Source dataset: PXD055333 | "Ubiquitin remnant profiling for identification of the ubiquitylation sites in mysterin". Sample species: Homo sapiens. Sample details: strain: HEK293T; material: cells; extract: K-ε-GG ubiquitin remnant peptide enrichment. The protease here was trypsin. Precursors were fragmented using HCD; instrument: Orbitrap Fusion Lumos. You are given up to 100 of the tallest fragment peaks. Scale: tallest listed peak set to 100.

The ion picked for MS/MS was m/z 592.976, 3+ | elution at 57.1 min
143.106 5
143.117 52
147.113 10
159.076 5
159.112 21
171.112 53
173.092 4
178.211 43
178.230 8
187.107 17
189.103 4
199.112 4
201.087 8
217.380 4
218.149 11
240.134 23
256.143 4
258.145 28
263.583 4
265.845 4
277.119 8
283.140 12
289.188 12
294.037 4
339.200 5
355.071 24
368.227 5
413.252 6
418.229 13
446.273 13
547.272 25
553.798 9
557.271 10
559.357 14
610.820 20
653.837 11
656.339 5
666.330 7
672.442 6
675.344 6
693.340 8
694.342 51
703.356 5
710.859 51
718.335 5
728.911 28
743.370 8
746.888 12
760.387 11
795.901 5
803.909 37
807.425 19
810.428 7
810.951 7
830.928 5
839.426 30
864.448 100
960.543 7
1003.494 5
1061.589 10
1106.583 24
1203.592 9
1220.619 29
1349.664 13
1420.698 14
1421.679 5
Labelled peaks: 147.113: y(1) | 218.149: y(2) | 289.188: y(3) | 418.229: y(4) | 547.272: y(5) | 694.342: y(6) | 807.425: y(7) | 864.448: y(8) | 1106.583: y(9) | 553.798: y(9) 2+ | 1220.619: y(10) | 610.820: y(10) 2+ | 1349.664: y(11) | 675.344: y(11) 2+ | 1420.698: y(12) | 710.859: y(12) 2+ | 760.387: y(13) 2+ | 803.909: y(14) 2+ | 839.426: y(15) 2+ | 171.112: b(2) | 258.145: b(3) | 1203.592: y(10)-NH3 | 666.330: y(11)-H2O 2+ | 240.134: b(3)-H2O | 339.200: b(4)-H2O | 143.117: a(2) | 159.076: int AS | 159.112: int SV-CO | 173.092: int AE-CO | 187.107: int SV | 201.087: int AE | 277.119: int FE | 413.252: int K[+114.0429]GL | 557.271: int AENK[+114.0429]
Matches:
1. VASVAENK[+114.0429]GLFEEAAK (secure, 99%)
Modified residues: a diglycine remnant of ubiquitin on K8
Theoretical neutral mass: 1775.9054 Da
Explained intensity: 72%
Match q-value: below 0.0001
Source protein: Nuclear pore complex protein Nup93 (NUP93, Q8N1F7)
Protein positions: 612-627
Protein's organism: Homo sapiens
Neutral mass: 1775.906 Da